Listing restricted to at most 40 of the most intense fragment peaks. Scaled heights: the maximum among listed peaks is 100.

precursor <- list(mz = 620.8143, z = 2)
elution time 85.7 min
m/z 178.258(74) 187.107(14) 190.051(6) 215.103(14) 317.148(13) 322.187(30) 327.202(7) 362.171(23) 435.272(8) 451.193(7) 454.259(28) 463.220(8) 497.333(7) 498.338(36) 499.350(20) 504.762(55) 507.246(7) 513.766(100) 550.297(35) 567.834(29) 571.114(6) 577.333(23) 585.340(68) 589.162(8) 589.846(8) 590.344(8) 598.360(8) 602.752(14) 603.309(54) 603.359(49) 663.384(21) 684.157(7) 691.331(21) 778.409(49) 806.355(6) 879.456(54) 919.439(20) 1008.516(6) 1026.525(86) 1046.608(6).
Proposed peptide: DVFTDIDIFR
Reliability: 99%
Could also be: n/a
Modifications: none
Formula: C57H85N13O18
Theoretical neutral mass: 1239.6136 Da
From protein: Protein FAM83D (FAM83D, Q9H4H8)
Position in protein: 168-177
Protein's organism: Homo sapiens
Precursor neutral mass: 1239.614 Da
Annotation: 322.187 = y2 | 435.272 = y3 | 550.297 = y4 | 663.384 = y5 | 778.409 = y6 | 879.456 = y7 | 1026.525 = y8 | 513.766 = y8(2+) | 215.103 = b2 | 362.171 = b3 | 463.220 = b4 | 691.331 = b6 | 806.355 = b7 | 919.439 = b8 | 1008.516 = y8-18 | 504.762 = y8-18(2+) | 187.107 = a2

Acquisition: Source species: Homo sapiens. Sample conditions: material: brain tumor tissue; clinical group: medulloblastoma; extract: HLA class I immunoprecipitation (W6/32). No digest: the peptides were measured without adding a protease. The mass spectrometer used was Orbitrap Fusion Lumos, with CID as the fragmentation method.